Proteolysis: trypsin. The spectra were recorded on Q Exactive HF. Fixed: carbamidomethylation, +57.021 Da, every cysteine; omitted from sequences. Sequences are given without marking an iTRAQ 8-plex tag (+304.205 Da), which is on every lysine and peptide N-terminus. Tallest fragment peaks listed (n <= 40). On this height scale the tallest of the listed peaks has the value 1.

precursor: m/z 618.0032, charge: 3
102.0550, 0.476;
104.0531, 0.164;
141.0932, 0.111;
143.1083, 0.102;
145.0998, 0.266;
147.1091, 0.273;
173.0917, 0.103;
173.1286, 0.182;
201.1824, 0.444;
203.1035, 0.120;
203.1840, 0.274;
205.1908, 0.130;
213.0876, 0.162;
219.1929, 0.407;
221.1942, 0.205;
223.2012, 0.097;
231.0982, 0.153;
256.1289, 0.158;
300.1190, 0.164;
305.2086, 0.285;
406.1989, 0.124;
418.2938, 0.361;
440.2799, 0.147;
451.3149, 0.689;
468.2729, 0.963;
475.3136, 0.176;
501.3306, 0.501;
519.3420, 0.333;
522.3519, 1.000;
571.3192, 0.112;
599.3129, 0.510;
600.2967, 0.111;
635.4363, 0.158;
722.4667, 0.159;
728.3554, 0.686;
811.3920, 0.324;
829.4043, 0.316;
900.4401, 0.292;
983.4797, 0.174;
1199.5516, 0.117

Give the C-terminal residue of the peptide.
That is lysine (K).

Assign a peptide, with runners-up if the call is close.
YMETATESLAK
Confidence in the match: near certain, 99%
Lower-ranked matches: -

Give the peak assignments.
imm(E) at 102.0550; imm(M) at 104.0531; internal TA at 173.0917; internal ET-CO at 203.1035; internal ET-H2O at 213.0876; internal ET at 231.0982; whole tag at 305.2086; a1 at 440.2799; y1 at 451.3149; b1 at 468.2729; y2 at 522.3519; a2 at 571.3192; b2 at 599.3129; y3 at 635.4363; y4 at 722.4667; b3 at 728.3554; b4-H2O at 811.3920; b4 at 829.4043; b5 at 900.4401; b6-H2O at 983.4797; b8-H2O at 1199.5516